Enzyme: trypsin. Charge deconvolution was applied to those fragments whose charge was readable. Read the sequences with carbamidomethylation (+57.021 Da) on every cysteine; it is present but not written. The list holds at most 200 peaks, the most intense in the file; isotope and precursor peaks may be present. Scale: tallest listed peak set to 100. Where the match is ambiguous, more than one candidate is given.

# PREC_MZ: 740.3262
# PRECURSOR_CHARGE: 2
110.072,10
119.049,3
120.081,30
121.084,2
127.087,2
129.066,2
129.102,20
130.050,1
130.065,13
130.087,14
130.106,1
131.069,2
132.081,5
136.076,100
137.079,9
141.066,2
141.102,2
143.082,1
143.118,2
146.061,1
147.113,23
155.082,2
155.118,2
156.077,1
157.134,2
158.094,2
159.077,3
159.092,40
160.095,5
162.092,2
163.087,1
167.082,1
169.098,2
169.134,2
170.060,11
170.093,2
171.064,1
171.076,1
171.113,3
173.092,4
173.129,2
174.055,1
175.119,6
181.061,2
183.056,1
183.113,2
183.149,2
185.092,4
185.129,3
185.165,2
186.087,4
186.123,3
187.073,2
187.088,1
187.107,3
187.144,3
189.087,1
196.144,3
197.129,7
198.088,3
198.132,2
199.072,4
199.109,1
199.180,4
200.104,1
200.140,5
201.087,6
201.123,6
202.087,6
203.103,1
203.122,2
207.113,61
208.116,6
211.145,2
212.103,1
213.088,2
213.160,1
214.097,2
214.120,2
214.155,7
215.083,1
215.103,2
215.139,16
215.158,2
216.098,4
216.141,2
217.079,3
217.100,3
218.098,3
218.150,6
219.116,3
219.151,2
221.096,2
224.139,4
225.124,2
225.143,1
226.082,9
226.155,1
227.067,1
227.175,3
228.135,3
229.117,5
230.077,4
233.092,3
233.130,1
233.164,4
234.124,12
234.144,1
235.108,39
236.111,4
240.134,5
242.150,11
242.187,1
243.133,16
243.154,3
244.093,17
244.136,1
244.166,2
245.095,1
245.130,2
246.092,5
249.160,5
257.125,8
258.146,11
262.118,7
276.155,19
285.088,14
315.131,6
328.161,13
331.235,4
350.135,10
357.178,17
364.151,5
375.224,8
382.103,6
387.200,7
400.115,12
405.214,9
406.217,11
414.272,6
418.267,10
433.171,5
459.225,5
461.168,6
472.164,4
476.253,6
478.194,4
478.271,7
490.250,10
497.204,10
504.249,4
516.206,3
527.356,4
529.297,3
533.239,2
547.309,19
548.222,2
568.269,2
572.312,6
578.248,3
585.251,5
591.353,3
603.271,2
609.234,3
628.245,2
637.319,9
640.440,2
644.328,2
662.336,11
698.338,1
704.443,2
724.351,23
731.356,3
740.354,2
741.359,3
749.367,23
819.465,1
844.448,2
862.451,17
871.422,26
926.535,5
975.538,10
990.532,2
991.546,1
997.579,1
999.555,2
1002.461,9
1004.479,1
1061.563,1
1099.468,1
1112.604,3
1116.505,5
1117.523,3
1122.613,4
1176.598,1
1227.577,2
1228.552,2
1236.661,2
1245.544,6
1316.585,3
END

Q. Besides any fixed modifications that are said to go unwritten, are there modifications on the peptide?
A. The answer is no.

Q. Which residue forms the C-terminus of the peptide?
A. K (lysine).

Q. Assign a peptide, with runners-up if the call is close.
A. YAENMFSFDVEK (almost certain, 99%)

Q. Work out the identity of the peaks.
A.
- 120.081: imm(F)
- 121.084: imm(F) 13C
- 129.102: y1-H2O
- 130.087: y1-NH3
- 136.076: imm(Y)
- 137.079: imm(Y) 13C
- 147.113: y1
- 173.092: internal AE-CO
- 187.107: internal DV-CO
- 201.087: internal AE
- 201.123: internal VE-CO
- 207.113: a2
- 208.116: a2 13C
- 215.103: internal DV
- 216.098: internal EN-CO
- 218.098: internal NM-CO
- 226.082: internal EN-H2O
- 229.117: internal VE
- 235.108: b2
- 236.111: b2 13C
- 244.093: internal EN
- 245.095: internal EN 13C
- 246.092: internal NM
- 258.146: y2-H2O
- 276.155: y2
- 315.131: internal AEN
- 350.135: internal SFD
- 364.151: b3
- 375.224: y3
- 461.168: b4-NH3
- 478.194: b4
- 490.250: y4
- 497.204: internal FSFD
- 609.234: b5
- 637.319: y5
- 724.351: y6
- 871.422: y7
- 1002.461: y8
- 1099.468: y9-NH3
- 1116.505: y9
- 1245.544: y10
- 1316.585: y11

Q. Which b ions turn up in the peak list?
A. b2, b3, b4 and b5.